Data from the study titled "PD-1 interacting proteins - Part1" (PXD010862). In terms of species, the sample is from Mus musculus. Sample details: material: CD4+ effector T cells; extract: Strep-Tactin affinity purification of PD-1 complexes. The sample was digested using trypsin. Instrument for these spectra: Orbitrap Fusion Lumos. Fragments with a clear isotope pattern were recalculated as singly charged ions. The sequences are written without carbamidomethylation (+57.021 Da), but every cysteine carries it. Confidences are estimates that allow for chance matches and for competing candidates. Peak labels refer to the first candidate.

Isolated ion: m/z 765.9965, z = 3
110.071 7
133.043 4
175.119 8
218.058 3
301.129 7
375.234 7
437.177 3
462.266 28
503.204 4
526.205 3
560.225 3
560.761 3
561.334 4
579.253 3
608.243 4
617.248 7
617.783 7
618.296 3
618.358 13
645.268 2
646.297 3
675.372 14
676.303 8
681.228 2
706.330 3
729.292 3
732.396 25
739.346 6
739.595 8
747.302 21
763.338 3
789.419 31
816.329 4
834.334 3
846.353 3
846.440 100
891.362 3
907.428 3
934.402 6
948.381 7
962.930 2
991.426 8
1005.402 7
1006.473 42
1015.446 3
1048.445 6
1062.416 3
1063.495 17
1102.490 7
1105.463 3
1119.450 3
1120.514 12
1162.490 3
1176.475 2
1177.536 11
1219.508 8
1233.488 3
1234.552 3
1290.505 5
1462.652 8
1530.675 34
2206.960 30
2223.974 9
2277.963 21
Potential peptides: unassigned
Measured neutral mass: 2294.968 Da